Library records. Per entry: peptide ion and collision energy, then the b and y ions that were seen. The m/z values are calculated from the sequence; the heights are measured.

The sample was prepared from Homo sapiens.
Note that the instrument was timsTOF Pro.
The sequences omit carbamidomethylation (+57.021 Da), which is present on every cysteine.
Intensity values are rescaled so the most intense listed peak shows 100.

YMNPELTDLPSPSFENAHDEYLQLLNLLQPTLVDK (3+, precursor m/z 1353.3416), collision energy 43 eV
409.15  100 b3+; 672.39  66 y6+; 849.38  59 b7+; 913.54  57 y8+; 964.41  36 b8+;
1076.59  71 y18++; 1226.03  8 b21++

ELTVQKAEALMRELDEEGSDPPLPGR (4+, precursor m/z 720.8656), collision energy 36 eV
318.70  52 y6++; 329.19  100 y3+; 344.18  45 b3+; 376.21  70 y7++; 539.33  85 y5+;
571.31  20 b5+; 636.38  65 y6+; 699.40  57 b6+; 751.41  31 y7+; 806.94  46 b14++;
838.44  14 y8+; 864.45  61 b15++; 895.46  25 y9+; 928.97  31 b16++; 991.49  14 y18++;
1123.04  61 b20++; 1153.55  14 y11+

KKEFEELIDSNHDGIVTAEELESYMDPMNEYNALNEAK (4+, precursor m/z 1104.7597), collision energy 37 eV
461.24  100 y4+; 533.31  45 b4+; 574.32  33 y5+; 645.36  40 y6+; 697.32  91 y12++;
754.84  91 y13++; 759.40  67 y7+; 820.36  61 y14++; 901.89  45 y15++; 922.46  25 y8+;
945.41  58 y16++; 1014.01  42 b18++; 1017.56  43 b8+; 1051.51  18 y9+; 1078.53  39 b19++;
1165.55  68 y10+; 1264.11  48 b22++; 1307.63  7 b23++; 1389.16  49 b24++; 1393.64  55 y12+;
1454.68  68 b25++; 1508.67  46 y13+; 1639.71  31 y14+